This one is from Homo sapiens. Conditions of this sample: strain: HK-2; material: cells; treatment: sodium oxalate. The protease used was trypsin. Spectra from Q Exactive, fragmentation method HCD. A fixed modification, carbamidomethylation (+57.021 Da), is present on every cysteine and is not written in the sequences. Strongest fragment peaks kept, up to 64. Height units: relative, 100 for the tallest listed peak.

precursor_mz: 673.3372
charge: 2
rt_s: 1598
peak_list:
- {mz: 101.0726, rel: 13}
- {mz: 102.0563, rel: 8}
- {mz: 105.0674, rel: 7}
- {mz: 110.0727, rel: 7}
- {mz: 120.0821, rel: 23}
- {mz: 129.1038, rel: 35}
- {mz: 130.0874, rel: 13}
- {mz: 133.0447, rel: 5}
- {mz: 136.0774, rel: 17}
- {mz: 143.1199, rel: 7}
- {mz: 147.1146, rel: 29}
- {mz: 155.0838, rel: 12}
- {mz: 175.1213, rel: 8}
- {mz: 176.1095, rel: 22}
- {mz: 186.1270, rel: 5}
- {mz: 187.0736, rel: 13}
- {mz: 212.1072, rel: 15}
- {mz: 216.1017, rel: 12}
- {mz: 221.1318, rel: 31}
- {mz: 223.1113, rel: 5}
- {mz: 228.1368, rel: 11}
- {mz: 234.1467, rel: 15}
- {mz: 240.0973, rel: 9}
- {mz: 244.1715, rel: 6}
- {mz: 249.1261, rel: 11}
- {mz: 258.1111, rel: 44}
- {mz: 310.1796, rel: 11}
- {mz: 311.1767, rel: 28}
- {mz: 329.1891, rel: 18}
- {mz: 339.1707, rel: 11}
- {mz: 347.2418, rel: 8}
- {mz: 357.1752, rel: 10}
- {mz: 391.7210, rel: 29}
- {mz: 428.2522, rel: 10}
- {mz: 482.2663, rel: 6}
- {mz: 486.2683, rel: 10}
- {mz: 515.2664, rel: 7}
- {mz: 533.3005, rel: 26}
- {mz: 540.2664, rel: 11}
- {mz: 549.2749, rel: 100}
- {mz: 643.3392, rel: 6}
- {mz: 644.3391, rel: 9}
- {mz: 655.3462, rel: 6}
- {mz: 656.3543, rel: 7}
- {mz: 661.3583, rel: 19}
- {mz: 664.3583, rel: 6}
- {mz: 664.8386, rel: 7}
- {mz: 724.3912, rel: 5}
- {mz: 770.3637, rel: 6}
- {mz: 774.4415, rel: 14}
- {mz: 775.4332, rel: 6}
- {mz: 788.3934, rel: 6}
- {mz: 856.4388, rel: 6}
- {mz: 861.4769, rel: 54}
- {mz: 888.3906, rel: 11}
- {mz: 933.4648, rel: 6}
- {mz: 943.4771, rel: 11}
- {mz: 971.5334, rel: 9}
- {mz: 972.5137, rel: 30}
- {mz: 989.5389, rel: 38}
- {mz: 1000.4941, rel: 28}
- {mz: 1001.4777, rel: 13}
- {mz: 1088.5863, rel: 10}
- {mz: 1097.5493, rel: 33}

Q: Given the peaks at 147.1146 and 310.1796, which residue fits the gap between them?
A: Gap 163.0650: tyrosine (Y), residue mass 163.0633.

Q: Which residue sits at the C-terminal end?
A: The residue is lysine (K).

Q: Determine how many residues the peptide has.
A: Peptide length = 12 residues.

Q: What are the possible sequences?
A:
1. FTPGSCTLTAYK 99%

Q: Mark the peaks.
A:
- 147.1146: y1+
- 310.1796: y2+
- 482.2663: y4+
- 856.4388: y7+
- 1000.4941: y9+
- 1097.5493: y10+
- 549.2749: y10++
- 249.1261: b2+
- 129.1038: y1-H2O+
- 130.0874: y1-NH3+
- 540.2664: y10-H2O++
- 221.1318: a2+
- 120.0821: imm(F)
- 133.0447: imm(C(cam))
- 136.0774: imm(Y)

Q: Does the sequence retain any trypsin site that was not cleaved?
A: No.

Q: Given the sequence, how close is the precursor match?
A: With a calculated m/z of 673.3265, the error comes to +15.9 ppm.

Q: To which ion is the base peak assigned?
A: Ion y10++ is the peak at m/z 549.2749: the last 10 residues (PGSCTLTAYK), charge 2+.

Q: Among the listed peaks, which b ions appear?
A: b2.